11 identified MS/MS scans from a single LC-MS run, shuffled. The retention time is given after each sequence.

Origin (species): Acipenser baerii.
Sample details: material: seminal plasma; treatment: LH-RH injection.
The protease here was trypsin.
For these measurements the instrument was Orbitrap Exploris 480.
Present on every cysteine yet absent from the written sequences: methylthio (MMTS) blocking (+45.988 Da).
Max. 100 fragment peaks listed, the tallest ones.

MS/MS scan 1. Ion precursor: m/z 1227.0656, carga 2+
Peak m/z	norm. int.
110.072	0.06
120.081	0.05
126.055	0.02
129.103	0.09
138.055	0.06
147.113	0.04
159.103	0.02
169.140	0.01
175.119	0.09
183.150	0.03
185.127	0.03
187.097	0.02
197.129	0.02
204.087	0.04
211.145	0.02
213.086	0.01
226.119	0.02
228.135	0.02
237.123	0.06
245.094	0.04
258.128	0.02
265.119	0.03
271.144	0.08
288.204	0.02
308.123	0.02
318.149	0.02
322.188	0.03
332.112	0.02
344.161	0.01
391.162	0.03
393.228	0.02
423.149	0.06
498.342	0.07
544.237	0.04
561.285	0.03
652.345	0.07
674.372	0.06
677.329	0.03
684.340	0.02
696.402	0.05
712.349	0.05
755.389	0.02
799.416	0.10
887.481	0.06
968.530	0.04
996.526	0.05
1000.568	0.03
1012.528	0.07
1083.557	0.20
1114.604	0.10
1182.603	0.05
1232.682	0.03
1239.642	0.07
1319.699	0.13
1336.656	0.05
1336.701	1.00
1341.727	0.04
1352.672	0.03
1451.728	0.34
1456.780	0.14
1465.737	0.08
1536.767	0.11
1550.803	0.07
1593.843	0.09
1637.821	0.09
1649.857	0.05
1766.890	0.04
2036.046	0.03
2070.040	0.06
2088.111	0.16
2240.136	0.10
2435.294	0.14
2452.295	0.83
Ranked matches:
1. TYSGYDESVDPGVANVFSTAAFR (prob. 99%)
Peak identities: y1 +R (175.119) | y2 +F (322.188) | y3 +A (393.228) | y6 +STA (652.345) | y7 +F (799.416) | y9 +NV (1012.528) | y10 +A (1083.557) | y12 +GV (1239.642) | y13 +P (1336.701) | y14 +D (1451.728) | y15 +V (1550.803) | y16 +S (1637.821) | y17 +E (1766.890) | b2 +TY (265.119) | y13-NH3 (1319.699) | b4-H2O (391.162) | a2 (237.123) | int. DP (213.086) | int. GVA (228.135) | int. YSG (308.123) | int. DES (332.112) | int. SGYD (423.149) | immonium F (120.081)
RT (min): 66.8

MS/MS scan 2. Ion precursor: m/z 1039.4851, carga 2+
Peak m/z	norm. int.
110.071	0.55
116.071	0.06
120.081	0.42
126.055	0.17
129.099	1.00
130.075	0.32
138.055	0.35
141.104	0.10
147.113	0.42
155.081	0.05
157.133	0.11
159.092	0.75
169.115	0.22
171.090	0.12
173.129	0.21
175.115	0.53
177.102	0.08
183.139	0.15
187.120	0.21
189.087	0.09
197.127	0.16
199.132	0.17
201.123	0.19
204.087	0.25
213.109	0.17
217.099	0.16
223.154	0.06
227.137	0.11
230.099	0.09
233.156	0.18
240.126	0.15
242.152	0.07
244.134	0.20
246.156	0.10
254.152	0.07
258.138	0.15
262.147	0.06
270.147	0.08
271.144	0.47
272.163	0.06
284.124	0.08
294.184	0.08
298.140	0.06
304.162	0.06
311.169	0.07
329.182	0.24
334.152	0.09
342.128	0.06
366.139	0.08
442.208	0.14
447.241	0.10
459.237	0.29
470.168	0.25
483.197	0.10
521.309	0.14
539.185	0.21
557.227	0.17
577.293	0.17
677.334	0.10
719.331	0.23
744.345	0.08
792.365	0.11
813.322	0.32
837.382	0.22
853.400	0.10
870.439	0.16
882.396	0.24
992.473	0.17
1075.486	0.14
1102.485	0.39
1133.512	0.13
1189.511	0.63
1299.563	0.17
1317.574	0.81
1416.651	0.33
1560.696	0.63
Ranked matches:
1. LFWAGSVQSGYYSEQEAR (prob. 99%)
Peak identities: y2 +AR (246.156) | y6 (719.331) | y7 +Y (882.396) | y9 +GY (1102.485) | y10 +S (1189.511) | y11 +Q (1317.574) | y12 +V (1416.651) | y14 +GS (1560.696) | b3 +LFW (447.241) | y11-H2O (1299.563) | immonium F (120.081) | immonium W (159.092)
RT (min): 51.0

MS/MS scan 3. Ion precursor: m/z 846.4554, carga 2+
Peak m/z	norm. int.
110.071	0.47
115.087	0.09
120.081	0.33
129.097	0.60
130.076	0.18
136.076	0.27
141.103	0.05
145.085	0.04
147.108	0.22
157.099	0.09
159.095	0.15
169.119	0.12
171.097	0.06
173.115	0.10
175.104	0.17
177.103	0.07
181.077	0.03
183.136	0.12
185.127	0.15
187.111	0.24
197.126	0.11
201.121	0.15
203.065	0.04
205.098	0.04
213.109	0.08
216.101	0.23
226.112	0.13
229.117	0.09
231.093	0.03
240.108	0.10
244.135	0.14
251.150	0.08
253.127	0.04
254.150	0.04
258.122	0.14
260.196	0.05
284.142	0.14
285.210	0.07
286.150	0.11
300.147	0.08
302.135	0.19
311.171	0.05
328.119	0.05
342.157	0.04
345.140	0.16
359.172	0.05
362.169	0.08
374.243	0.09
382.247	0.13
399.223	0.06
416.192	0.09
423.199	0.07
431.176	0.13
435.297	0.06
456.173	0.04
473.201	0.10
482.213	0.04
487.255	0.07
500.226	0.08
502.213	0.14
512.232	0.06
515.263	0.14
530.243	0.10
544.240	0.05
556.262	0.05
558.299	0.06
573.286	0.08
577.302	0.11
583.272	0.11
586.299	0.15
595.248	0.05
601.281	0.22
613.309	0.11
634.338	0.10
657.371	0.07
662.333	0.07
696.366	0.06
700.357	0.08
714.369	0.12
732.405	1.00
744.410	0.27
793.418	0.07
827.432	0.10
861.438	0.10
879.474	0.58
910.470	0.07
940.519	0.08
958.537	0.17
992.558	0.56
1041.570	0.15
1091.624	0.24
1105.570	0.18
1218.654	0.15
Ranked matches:
1. VSDLDAVIFPGGFGVAK (prob. 99%)
Peak identities: y4 (374.243) | y8 (732.405) | y9 +F (879.474) | y10 +I (992.558) | y11 +V (1091.624) | b2 +VS (187.111) | b3 +D (302.135) | b5 +LD (530.243) | b6 +A (601.281) | b7 +V (700.357) | y2-NH3 (201.121) | y15-H2O(2+) (744.410) | b5-H2O (512.232) | b6-H2O (583.272) | a6 (573.286) | int. FPGG (359.172) | int. LDAV (399.223) | int. PGGFG (416.192) | int. SDLD (431.176) | int. PGGFGV (515.263) | immonium F (120.081)
RT (min): 73.2

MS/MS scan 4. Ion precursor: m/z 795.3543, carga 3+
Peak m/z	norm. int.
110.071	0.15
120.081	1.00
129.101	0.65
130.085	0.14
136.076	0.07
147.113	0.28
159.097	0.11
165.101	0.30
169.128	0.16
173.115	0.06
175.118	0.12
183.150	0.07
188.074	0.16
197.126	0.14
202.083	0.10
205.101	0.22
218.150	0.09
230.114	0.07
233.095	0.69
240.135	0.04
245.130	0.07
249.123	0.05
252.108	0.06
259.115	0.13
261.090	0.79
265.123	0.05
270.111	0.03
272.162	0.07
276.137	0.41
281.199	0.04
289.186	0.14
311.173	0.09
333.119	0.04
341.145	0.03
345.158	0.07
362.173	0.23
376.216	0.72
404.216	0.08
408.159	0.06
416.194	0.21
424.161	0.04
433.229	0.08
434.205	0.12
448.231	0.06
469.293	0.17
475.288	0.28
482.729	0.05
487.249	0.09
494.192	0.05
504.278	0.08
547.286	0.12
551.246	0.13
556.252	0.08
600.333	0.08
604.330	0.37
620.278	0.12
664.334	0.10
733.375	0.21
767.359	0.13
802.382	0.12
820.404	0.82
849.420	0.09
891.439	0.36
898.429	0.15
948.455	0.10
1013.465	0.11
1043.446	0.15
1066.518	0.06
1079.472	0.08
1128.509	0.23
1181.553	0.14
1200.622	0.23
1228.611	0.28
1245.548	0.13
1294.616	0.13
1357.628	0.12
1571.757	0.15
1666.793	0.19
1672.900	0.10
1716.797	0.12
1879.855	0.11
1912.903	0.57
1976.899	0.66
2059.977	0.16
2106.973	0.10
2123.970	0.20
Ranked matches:
1. MEFPVNHGDTKDDSFIM[Oxidation]DAAK (prob. 99%)
Peak identities: y1 +K (147.113) | y2 +A (218.150) | y3 +A (289.186) | y4 +D (404.216) | y5 +M[Oxidation] (551.246) | y6 +I (664.334) | y8 +SF (898.429) | y9 +D (1013.465) | y12 +TKD (1357.628) | y17 (1879.855) | y18 +P (1976.899) | y19 +F (2123.970) | b2 +ME (261.090) | b3 +F (408.159) | y1-H2O (129.101) | y1-NH3 (130.085) | y3-NH3 (272.162) | y5-CH4SO (487.249) | y6-CH4SO (600.333) | y18-CH4SO (1912.903) | y19-CH4SO (2059.977) | b11-NH3(2+) (620.278) | a2 (233.095) | int. PVN (311.173) | int. NHGD (424.161) | int. PVNH (448.231) | immonium H (110.071) | immonium F (120.081)
RT (min): 35.0

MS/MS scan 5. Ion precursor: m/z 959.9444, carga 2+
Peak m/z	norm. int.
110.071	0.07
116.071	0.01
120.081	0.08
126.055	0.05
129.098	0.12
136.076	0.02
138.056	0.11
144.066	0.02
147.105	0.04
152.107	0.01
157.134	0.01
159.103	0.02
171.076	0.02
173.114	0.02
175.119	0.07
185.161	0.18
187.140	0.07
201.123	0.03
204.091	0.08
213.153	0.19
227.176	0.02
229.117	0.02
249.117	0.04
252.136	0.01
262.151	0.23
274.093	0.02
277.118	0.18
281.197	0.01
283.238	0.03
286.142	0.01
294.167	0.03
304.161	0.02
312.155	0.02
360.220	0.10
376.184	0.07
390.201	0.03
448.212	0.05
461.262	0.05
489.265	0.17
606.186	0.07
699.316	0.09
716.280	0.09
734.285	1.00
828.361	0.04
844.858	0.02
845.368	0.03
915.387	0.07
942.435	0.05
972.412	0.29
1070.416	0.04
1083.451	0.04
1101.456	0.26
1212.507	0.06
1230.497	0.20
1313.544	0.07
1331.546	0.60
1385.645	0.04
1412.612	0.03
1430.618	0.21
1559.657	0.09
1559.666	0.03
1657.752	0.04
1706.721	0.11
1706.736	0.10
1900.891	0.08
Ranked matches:
1. VIFEVTEEGSENHADSR (prob. 99%)
Peak identities: y1 +R (175.119) | y2 +S (262.151) | y4 +AD (448.212) | y6 +NH (699.316) | y7 +E (828.361) | y8 +S (915.387) | y9 +G (972.412) | y10 +E (1101.456) | y11 +E (1230.497) | y12 +T (1331.546) | y13 +V (1430.618) | y14 +E (1559.657) | y15 +F (1706.721) | y10-H2O (1083.451) | y12-H2O (1313.544) | y13-H2O (1412.612) | y15-H2O(2+) (844.858) | int. VT (201.123) | int. EV (229.117) | int. FE (277.118) | int. FEV (376.184) | int. IFE (390.201) | immonium H (110.071) | immonium F (120.081)
RT (min): 26.7

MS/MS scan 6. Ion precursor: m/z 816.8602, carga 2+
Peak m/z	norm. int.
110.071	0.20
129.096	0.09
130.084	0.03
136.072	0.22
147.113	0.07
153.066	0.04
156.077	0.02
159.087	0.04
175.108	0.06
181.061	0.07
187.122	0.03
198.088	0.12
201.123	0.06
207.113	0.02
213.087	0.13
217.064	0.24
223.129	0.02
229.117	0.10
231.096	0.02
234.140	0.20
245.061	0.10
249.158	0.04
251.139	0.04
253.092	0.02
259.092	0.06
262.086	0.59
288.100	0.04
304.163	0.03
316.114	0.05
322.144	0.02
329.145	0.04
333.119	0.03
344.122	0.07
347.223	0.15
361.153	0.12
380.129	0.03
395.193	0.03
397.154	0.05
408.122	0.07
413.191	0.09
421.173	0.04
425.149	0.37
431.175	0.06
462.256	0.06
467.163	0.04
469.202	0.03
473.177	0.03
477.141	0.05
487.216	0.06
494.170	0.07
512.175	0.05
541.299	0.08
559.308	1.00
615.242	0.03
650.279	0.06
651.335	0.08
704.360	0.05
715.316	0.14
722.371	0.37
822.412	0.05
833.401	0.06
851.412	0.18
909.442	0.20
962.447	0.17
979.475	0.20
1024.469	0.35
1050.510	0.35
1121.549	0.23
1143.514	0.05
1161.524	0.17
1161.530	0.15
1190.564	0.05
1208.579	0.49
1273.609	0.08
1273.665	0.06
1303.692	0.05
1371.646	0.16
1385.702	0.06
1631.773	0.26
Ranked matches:
1. M[Oxidation]NYSAAQEYPDLSK (prob. 99%)
Peak identities: y1 +K (147.113) | y4 +DLS (462.256) | y5 +P (559.308) | y6 +Y (722.371) | y7 +E (851.412) | y8 +Q (979.475) | y9 +A (1050.510) | y10 +A (1121.549) | y11 +S (1208.579) | y12 +Y (1371.646) | b2 +M[Oxidation]N (262.086) | b3 +Y (425.149) | b4 +S (512.175) | y1-NH3 (130.084) | y5-H2O (541.299) | y6-H2O (704.360) | y7-H2O (833.401) | y8-NH3 (962.447) | y11-H2O (1190.564) | b2-CH4SO (198.088) | b2-NH3 (245.061) | b3-CH4SO (361.153) | b3-NH3 (408.122) | b4-H2O (494.170) | a3 (397.154) | int. LS (201.123) | int. PD (213.087) | int. DL (229.117) | int. AQE (329.145) | int. QEY (421.173)
RT (min): 24.1

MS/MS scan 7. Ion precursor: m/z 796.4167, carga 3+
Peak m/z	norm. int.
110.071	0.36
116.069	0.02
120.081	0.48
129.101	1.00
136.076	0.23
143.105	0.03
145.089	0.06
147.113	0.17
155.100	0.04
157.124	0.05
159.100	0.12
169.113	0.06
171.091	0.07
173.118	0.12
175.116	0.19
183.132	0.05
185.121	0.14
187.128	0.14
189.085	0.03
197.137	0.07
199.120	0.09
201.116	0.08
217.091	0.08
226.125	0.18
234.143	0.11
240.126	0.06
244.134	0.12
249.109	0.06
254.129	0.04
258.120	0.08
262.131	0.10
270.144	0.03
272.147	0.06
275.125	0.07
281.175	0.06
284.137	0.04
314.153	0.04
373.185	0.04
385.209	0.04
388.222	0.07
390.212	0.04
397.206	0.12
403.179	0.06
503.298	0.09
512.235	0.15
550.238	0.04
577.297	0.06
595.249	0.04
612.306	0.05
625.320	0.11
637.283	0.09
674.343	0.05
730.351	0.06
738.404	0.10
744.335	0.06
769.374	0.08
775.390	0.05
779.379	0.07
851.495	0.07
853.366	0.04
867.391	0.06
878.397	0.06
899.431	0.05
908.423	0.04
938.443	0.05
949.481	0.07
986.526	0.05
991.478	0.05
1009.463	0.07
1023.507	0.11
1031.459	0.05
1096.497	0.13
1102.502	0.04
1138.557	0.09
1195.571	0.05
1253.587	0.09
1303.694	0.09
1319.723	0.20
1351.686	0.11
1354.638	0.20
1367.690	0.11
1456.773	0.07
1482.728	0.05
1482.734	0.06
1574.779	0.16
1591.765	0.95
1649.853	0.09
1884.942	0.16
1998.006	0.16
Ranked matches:
1. FNKLSTTLKTDDGDILIDYSK (prob. 99%)
Peak identities: y1 +K (147.113) | y2 +S (234.143) | y3 +Y (397.206) | y4 +D (512.235) | y5 +I (625.320) | y6 +L (738.404) | y7 +I (851.495) | y10 +DGD (1138.557) | y11 +D (1253.587) | y12 +T (1354.638) | y13 +K (1482.734) | y17 (1884.942) | y18 +L (1998.006) | b3 +FNK (390.212) | b4 +L (503.298) | b15 (1649.853) | y1-H2O (129.101) | y8-NH3 (949.481) | b3-NH3 (373.185) | b6-NH3 (674.343) | b7-NH3 (775.390) | immonium F (120.081) | immonium Y (136.076)
RT (min): 42.7

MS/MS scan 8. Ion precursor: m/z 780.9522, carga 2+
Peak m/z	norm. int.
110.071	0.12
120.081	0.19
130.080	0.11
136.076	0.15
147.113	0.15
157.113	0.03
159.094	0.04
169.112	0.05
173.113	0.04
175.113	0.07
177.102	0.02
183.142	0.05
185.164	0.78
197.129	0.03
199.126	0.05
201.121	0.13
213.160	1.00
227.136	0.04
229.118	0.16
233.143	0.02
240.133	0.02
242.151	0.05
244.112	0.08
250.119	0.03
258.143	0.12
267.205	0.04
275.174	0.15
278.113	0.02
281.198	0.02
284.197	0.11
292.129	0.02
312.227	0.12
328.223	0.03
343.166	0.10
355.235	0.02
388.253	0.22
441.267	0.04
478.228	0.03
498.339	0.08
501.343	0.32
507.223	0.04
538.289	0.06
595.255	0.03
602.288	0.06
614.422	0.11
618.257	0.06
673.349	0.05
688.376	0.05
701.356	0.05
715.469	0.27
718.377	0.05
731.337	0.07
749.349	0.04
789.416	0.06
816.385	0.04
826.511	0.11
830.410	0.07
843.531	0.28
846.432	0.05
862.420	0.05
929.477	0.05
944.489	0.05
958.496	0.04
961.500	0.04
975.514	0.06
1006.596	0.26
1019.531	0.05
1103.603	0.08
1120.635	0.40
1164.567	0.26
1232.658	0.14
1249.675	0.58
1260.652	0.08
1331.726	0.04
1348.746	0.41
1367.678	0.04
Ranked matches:
1. VLVENYQTILLQK (prob. 99%)
Peak identities: y1 +K (147.113) | y2 +Q (275.174) | y3 +L (388.253) | y4 +L (501.343) | y5 +I (614.422) | y6 +T (715.469) | y7 +Q (843.531) | y8 +Y (1006.596) | y9 +N (1120.635) | y10 +E (1249.675) | y11 +V (1348.746) | b2 +VL (213.160) | b3 +V (312.227) | b4 +E (441.267) | b6 +NY (718.377) | b7 +Q (846.432) | y2-NH3 (258.143) | y7-NH3 (826.511) | y9-NH3 (1103.603) | y10-NH3 (1232.658) | y11-NH3 (1331.726) | b5-NH3 (538.289) | b6-NH3 (701.356) | b8-H2O (929.477) | a2 (185.164) | int. VE (229.118) | int. LQ (242.151) | int. NY-CO (250.119) | int. NY (278.113) | int. YQ (292.129) | int. TIL (328.223) | int. LLQ (355.235) | int. NYQT (507.223) | immonium Y (136.076)
RT (min): 53.7

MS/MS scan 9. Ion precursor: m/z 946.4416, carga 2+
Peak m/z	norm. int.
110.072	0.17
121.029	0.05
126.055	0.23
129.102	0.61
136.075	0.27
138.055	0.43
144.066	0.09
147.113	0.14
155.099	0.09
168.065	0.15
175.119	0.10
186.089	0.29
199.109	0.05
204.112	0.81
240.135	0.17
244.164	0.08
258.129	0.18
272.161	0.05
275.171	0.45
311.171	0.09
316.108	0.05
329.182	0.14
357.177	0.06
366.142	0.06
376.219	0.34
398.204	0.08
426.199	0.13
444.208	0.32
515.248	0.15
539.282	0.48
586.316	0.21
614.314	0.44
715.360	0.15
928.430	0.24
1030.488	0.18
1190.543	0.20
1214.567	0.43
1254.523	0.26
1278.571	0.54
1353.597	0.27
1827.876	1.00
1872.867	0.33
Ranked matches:
1. KEADAVTM[Oxidation]DGGYVYTAGK (prob. 99%)
Peak identities: y1 +K (147.113) | y3 +AG (275.171) | y4 +T (376.219) | y5 +Y (539.282) | y10 (1030.488) | y12 +TM[Oxidation] (1278.571) | b3 +KEA (329.182) | b4 +D (444.208) | b5 +A (515.248) | b6 +V (614.314) | b7 +T (715.360) | b12 (1254.523) | b13 +V (1353.597) | y1-H2O (129.102) | y12-CH4SO (1214.567) | b2-H2O (240.135) | b3-H2O (311.171) | b4-H2O (426.199) | a6 (586.316) | int. AVT (272.161) | int. ADAV (357.177) | immonium Y (136.075)
RT (min): 18.7

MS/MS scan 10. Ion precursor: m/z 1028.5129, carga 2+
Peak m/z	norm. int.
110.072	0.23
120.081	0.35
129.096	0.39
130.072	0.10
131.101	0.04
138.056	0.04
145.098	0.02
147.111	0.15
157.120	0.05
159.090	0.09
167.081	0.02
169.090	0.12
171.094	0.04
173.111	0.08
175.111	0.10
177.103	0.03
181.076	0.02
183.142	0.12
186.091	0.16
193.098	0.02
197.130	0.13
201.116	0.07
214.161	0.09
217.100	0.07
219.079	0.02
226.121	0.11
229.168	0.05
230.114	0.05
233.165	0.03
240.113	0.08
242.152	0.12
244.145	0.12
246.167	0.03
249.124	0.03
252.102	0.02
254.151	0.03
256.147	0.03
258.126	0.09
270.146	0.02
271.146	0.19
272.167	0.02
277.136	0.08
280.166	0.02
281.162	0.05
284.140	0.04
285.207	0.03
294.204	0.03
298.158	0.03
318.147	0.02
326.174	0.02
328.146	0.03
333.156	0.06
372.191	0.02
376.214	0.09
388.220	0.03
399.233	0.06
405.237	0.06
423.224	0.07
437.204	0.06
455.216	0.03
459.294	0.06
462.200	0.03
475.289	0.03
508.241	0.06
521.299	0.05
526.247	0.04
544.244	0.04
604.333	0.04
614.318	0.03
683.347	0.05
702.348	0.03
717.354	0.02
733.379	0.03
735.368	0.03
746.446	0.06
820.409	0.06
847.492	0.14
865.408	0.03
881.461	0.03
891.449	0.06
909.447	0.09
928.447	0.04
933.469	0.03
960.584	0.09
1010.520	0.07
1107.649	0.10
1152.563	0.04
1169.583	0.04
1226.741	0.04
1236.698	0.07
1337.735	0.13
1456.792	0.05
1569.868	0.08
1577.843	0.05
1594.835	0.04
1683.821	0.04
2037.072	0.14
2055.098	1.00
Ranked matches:
1. GQFEQETEFLTSSIAQLK (prob. 99%)
Peak identities: y1 +K (147.111) | y4 +AQL (459.294) | y7 +SSI (746.446) | y8 +T (847.492) | y9 +L (960.584) | y10 +F (1107.649) | y11 +E (1236.698) | y12 +T (1337.735) | y14 +QE (1594.835) | b3 +GQF (333.156) | b4 +E (462.200) | immonium F (120.081)
RT (min): 84.1

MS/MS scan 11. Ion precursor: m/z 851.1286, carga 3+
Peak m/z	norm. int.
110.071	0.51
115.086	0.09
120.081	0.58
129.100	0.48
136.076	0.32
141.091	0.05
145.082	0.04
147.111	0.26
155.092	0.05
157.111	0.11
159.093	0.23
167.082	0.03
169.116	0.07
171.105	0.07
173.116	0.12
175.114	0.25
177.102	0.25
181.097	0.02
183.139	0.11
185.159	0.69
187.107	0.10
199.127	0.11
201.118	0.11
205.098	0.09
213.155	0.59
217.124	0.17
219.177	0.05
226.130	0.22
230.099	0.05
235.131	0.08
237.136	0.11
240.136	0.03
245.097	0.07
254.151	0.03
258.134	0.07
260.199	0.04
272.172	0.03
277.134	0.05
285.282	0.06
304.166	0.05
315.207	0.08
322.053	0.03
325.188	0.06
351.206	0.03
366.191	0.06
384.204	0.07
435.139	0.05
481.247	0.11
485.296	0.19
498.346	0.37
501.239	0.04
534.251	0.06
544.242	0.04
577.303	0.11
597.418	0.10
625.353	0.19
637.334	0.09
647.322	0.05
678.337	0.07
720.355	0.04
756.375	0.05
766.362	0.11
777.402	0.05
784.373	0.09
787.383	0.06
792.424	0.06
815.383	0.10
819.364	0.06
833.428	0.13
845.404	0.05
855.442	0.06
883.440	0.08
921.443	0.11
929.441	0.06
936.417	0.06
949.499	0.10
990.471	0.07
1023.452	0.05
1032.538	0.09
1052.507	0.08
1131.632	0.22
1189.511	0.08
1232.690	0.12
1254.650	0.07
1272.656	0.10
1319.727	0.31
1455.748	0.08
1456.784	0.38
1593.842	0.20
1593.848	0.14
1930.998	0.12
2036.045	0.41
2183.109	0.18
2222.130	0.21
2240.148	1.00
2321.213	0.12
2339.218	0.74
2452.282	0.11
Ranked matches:
1. VLVGFSQNLHHSTYEELVPLIR (prob. 99%)
Peak identities: y4 (498.346) | y5 +V (597.418) | y9 (1131.632) | y10 +T (1232.690) | y11 +S (1319.727) | y12 +H (1456.784) | y13 +H (1593.842) | y17 (2036.045) | y18 +F (2183.109) | y19 +G (2240.148) | y20 +V (2339.218) | y21 +L (2452.282) | b16(2+) (921.443) | y16-H2O (1930.998) | y19-H2O (2222.130) | y20-H2O (2321.213) | int. GF-CO (177.102) | int. GF (205.098) | int. VGF (304.166) | immonium H (110.071) | immonium F (120.081) | immonium Y (136.076)
RT (min): 58.7